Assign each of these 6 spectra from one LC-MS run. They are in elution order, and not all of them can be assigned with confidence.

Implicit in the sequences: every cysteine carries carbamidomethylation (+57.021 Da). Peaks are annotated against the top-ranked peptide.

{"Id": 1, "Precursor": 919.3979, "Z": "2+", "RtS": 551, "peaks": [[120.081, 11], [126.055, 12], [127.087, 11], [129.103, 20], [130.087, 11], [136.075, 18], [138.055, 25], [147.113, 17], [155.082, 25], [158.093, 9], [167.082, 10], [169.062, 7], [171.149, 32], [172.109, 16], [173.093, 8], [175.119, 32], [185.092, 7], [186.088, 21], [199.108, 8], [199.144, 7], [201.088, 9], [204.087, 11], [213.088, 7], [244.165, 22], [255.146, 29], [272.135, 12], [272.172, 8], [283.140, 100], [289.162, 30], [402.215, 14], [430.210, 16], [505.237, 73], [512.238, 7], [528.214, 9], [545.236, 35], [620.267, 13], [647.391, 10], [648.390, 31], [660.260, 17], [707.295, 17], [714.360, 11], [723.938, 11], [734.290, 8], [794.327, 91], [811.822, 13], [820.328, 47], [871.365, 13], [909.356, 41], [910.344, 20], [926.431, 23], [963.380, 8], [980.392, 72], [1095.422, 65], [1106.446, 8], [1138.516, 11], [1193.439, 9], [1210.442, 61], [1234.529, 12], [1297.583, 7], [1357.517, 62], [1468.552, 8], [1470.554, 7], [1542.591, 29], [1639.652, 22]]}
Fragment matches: 175.119: y1, 289.162: y2, 505.237: y4, 620.267: y5, 707.295: y6, 794.327: y7, 909.356: y8, 980.392: y9, 1095.422: y10, 1210.442: y11, 1357.517: y12, 1542.591: y14, 1639.652: y15, 820.328: y15 2+, 199.144: b2, 158.093: y1-NH3, 272.135: y2-NH3, 1468.552: y13-NH3, 734.290: y13-H2O 2+, 811.822: y15-NH3 2+, 171.149: a2, 127.087: PG-CO internal, 155.082: PG internal, 186.088: GQ internal, 283.140: PGQ internal, 430.210: PGQF internal, 545.236: PGQFD internal, 660.260: PGQFDD internal, 120.081: imm. F
Candidates, best first:
1. VVPGQFDDADSSDSENR: 99%
Theoretical neutral mass: 1836.7762 Da
Mass error: +2.7 ppm
Protein match: Serine/threonine-protein kinase RIO1 (RIOK1, Q9BRS2)

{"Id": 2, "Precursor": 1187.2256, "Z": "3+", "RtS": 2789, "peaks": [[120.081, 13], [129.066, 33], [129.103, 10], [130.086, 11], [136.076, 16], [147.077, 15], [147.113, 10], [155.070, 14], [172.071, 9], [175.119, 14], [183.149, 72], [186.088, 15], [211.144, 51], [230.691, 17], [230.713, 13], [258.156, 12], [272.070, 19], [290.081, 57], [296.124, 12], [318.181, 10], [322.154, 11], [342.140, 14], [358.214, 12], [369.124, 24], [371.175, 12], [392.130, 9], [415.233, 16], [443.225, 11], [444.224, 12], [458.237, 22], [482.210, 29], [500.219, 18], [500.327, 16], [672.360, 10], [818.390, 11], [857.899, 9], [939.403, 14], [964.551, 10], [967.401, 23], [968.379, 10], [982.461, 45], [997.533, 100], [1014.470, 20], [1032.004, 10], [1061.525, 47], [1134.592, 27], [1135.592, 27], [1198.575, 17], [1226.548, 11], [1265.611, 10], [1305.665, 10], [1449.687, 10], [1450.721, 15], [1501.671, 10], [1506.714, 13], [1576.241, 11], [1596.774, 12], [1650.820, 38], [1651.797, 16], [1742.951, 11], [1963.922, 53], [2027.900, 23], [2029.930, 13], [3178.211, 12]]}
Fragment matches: 175.119: y1, 322.154: y2, 1061.525: y9, 1198.575: y10, 857.899: y16 2+, 2027.900: y19, 1014.470: y19 2+, 290.081: b2, 500.219: b4, 258.156: y2-CH4SO, 458.237: y4-CH4SO, 997.533: y9-CH4SO, 1134.592: y10-CH4SO, 1963.922: y19-CH4SO, 982.461: y19-CH4SO 2+, 272.070: b2-H2O, 369.124: b3-H2O, 482.210: b4-H2O, 2029.930: b21-NH3, 318.181: LFG internal, 358.214: PLF internal, 371.175: CPL internal, 415.233: PLFG internal, 120.081: imm. F, 1135.592: y10-CH4SO isotope
Candidates, best first:
1. ECPLFGLSGINASSVPTDGSGPSMHPSELIAEM(+15.99)R: 60%

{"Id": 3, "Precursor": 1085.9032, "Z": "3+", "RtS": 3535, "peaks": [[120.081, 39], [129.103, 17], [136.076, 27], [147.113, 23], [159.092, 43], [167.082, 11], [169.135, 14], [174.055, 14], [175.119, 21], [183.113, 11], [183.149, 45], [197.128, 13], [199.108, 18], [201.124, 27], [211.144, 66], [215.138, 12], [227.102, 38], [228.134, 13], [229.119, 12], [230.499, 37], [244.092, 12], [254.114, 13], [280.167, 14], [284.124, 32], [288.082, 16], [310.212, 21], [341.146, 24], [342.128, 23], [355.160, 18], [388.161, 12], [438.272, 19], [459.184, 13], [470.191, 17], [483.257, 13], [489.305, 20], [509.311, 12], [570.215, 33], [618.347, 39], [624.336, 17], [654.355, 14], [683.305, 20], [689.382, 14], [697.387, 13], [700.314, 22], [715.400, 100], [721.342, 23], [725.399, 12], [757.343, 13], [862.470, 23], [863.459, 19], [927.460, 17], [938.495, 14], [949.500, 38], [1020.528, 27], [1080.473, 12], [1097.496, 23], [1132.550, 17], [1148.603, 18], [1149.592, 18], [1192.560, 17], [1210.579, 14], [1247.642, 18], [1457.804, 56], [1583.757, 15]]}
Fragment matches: 147.113: y1, 489.305: y5, 618.347: y6, 715.400: y7, 862.470: y8, 949.500: y9, 1020.528: y10, 1148.603: y11, 624.336: y12 2+, 1457.804: y14, 459.184: b4, 757.343: b7, 1097.496: b11, 1210.579: b12, 129.103: y1-H2O, 697.387: y7-H2O, 570.215: b5-NH3, 683.305: b6-NH3, 1192.560: b12-H2O, 169.135: VP-CO internal, 183.113: LS-H2O internal, 183.149: PL-CO internal, 197.128: VP internal, 199.108: PE-CO internal, 201.124: LS internal, 211.144: PL internal, 215.138: LT internal, 227.102: PE internal, 228.134: VQ internal, 244.092: EGG internal, 284.124: GPE internal, 310.212: VPL internal, 341.146: GPEG internal, 355.160: PEGA internal, 438.272: PLVQ internal, 509.311: PLVQA internal, 120.081: imm. F
Candidates, best first:
1. QESNQIGPEGGILSSTTVPLVQASFPEGALTK: 90%
Theoretical neutral mass: 3254.6671 Da
Mass error: +6.4 ppm
Protein match: Ankyrin-3 (ANK3, Q12955)

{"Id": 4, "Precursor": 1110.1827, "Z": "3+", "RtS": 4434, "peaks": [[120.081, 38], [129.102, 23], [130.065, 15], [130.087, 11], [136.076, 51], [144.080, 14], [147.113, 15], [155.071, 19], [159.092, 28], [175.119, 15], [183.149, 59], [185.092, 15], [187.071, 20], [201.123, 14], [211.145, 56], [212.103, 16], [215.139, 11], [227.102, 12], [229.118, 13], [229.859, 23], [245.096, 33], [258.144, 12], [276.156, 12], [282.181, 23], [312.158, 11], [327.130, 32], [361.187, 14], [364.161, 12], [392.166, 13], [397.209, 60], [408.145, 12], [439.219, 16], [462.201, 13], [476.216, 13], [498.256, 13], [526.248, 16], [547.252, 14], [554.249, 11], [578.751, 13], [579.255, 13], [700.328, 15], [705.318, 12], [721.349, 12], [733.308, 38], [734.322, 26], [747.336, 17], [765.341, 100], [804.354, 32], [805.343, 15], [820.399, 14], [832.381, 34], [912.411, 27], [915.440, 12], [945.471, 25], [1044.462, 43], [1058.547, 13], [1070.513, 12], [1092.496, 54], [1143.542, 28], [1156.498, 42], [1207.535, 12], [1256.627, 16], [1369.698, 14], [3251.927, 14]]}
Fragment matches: 147.113: y1, 276.156: y2, 439.219: y3, 554.249: y4, 765.341: y6, 912.411: y7, 1156.498: y9, 578.751: y9 2+, 312.158: b3, 700.328: b7, 1044.462: b11, 1143.542: b12, 1256.627: b13, 1369.698: b14, 129.102: y1-H2O, 130.087: y1-NH3, 258.144: y2-H2O, 747.336: y6-H2O, 1092.496: y9-CH4SO, 1207.535: y10-CH4SO, 185.092: a2, 282.181: PLA internal, 327.130: PND internal, 392.166: PM(+15.99)F internal, 397.209: PLAD internal, 476.216: PSGFS internal, 526.248: PLADE internal, 547.252: PSGFSA internal, 120.081: imm. F, 136.076: imm. Y, 579.255: y9 2+ isotope
Candidates, best first:
1. DPVPSGFSAGEVLIPLADEYDPM(+15.99)FPNDYEK: 90%
Theoretical neutral mass: 3327.5169 Da
Mass error: +2.8 ppm
Protein match: Splicing factor 45 (RBM17, Q96I25)

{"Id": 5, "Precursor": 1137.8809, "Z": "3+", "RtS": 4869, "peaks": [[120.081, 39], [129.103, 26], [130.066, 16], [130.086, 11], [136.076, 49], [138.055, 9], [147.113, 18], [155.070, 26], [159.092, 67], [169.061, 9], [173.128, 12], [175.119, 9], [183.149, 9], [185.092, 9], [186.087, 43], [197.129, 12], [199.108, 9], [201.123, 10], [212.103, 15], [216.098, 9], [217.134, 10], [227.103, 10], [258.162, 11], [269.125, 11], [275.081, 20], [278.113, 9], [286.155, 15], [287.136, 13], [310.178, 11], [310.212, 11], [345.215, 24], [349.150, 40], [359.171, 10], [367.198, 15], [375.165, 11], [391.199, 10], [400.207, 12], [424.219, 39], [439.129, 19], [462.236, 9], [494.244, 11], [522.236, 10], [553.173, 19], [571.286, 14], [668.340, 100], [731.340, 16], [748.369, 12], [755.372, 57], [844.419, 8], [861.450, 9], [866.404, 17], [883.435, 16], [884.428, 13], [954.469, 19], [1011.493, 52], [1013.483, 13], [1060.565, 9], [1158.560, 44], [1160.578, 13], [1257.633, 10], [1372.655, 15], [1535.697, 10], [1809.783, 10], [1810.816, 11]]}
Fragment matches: 147.113: y1, 310.178: y2, 367.198: y3, 424.219: y4, 571.286: y5, 668.340: y6, 755.372: y7, 883.435: y8, 954.469: y9, 1011.493: y10, 1158.560: y11, 1257.633: y12, 1372.655: y13, 1809.783: y16, 186.087: b2, 349.150: b3, 462.236: b4, 748.369: b7, 861.450: b8, 129.103: y1-H2O, 130.086: y1-NH3, 866.404: y8-NH3, 169.061: b2-NH3, 731.340: b7-NH3, 844.419: b8-NH3, 173.128: LS-CO internal, 185.092: SP internal, 201.123: LS internal, 216.098: SQ internal, 258.162: VW-CO internal, 269.125: SQA-H2O internal, 275.081: NC internal, 278.113: NY internal, 286.155: VW internal, 287.136: SQA internal, 359.171: PFGG internal, 391.199: NYL internal, 439.129: CYD internal, 522.236: PFGGY internal, 553.173: NCYD internal, 120.081: imm. F, 136.076: imm. Y, 159.092: imm. W
Candidates, best first:
1. ANYLSQALQAGTVWVNCYDVFGAQSPFGGYK: 99%
Theoretical neutral mass: 3410.6030 Da
Mass error: +5.2 ppm
Protein match: Aldehyde dehydrogenase, mitochondrial (ALDH2, P05091)

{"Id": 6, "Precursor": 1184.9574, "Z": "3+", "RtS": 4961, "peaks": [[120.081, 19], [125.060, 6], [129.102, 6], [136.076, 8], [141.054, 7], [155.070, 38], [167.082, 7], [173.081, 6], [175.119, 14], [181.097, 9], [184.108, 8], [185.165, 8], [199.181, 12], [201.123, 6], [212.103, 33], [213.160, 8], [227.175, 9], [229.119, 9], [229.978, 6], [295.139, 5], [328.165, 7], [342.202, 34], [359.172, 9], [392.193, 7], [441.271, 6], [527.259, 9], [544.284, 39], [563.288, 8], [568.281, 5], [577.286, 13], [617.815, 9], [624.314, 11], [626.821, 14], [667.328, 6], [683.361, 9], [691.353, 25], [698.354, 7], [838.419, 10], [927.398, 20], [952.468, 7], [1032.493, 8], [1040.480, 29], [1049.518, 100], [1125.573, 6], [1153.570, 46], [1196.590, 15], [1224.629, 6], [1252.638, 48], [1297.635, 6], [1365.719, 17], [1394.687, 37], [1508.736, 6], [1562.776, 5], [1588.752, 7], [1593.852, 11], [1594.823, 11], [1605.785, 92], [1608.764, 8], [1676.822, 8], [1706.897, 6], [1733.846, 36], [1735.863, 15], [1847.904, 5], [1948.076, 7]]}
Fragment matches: 175.119: y1, 544.284: y5, 691.353: y6, 838.419: y7, 952.468: y8, 1049.518: y9, 1196.590: y10, 1297.635: y11, 1394.687: y12, 1508.736: y13, 1605.785: y14, 1676.822: y15, 1733.846: y16, 624.314: b6, 927.398: b9, 1040.480: b10, 1153.570: b11, 577.286: b11 2+, 1252.638: b12, 626.821: b12 2+, 1365.719: b13, 683.361: b13 2+, 1593.852: b15, 1706.897: b16, 1948.076: b19, 527.259: y5-NH3, 1032.493: y9-NH3, 1588.752: y14-NH3, 568.281: b11-H2O 2+, 617.815: b12-H2O 2+, 1125.573: a11, 184.108: PN-CO internal, 185.165: LV-CO internal, 199.181: LL-CO internal, 201.123: DL-CO internal, 212.103: PN internal, 213.160: LV internal, 227.175: LL internal, 229.119: DL internal, 342.202: DLL internal, 359.172: FPN internal, 441.271: DLLV internal, 120.081: imm. F
Candidates, best first:
1. GTSQLHGMDLLVLLDLIGAPNPTFPNFFPNSAR: 99%
Theoretical neutral mass: 3551.8235 Da
Mass error: +7.6 ppm
Protein match: Glutaminyl-peptide cyclotransferase (QPCT, Q16769)

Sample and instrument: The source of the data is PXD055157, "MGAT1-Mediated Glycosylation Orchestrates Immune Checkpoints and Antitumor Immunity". Organism: Homo sapiens. Recorded for this sample: strain: MDA-MB-468; material: cell lysate; extract: anti-Flag immunopurification, on-bead digest. Digestion enzyme: trypsin. Setup: Q Exactive Plus, HCD.